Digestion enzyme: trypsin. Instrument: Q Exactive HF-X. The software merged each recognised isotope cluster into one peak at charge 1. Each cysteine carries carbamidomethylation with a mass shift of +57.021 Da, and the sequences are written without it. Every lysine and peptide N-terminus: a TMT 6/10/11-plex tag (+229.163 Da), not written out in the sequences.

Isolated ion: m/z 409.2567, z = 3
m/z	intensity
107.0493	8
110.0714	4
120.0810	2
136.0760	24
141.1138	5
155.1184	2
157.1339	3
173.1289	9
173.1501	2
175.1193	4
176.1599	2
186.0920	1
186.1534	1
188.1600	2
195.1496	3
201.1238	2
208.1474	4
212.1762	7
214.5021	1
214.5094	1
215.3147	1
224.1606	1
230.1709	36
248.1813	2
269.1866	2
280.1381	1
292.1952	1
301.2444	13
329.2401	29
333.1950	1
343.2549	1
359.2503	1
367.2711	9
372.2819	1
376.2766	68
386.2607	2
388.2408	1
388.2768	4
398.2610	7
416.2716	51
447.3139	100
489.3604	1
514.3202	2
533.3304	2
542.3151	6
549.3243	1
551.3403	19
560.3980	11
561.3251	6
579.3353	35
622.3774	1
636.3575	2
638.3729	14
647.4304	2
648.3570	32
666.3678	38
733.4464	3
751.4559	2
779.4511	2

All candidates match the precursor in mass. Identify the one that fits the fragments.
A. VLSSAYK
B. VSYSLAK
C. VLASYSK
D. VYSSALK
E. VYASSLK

B
For the b and y ions, the match counts are 2 for A, 10 for B, 2 for C, 7 for D and 3 for E.

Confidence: 0.99
Labelled peaks: 376.2766 y1, 447.3139 y2, 224.1606 y2^2, 560.3980 y3, 647.4304 y4, 329.2401 b1, 416.2716 b2, 579.3353 b3, 666.3678 b4, 779.4511 b5, 359.2503 y1-NH3, 398.2610 b2-H2O, 561.3251 b3-H2O, 648.3570 b4-H2O, 301.2444 a1, 388.2768 a2, 551.3403 a3, 638.3729 a4, 751.4559 a5, 173.1289 internal-SL-CO, 201.1238 internal-SL, 136.0760 Imm-Y, 230.1709 whole tag